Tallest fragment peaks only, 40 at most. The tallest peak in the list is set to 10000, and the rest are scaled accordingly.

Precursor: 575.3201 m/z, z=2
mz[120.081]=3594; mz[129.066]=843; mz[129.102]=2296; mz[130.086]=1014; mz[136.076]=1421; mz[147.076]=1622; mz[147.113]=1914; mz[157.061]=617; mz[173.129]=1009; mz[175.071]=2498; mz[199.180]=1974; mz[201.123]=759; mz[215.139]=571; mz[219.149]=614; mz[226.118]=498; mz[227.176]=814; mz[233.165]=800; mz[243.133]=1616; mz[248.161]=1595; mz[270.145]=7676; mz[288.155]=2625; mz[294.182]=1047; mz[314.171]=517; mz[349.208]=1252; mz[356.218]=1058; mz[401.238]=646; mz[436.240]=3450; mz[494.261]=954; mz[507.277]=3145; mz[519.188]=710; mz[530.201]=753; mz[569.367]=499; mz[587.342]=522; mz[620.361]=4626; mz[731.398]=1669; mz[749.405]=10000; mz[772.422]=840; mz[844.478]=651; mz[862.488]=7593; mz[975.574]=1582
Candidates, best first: {"SSLLELASTTK": 0.99}
PTMs: none
Chemical formula: C49H88N12O19
Calculated mass: 1148.6289 Da
Share of listed intensity explained: 83%
Bonds covered: 9 of 10
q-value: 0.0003
Specificity: one end was not made by the enzyme
Order not shown by the fragments: none
Interpreted peaks:
y1	147.113
y2	248.161
y3	349.208
y4	436.240
y5	507.277
y6	620.361
y7	749.405
y8	862.488
y9	975.574
b2	175.071
b3	288.155
b4	401.238
y1-H2O	129.102
y1-NH3	130.086
y7-H2O	731.398
y8-H2O	844.478
b2-H2O	157.061
b3-H2O	270.145
a2	147.076
int(SL-CO)	173.129
int(LL-CO)	199.180
int(SL)	201.123
int(LE-CO)	215.139
int(LL)	227.176
int(LE)	243.133
int(ELA)	314.171
int(LLE)	356.218

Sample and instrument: Protease for the digest: trypsin. Instrument: Orbitrap Exploris 480; fragmentation: HCD.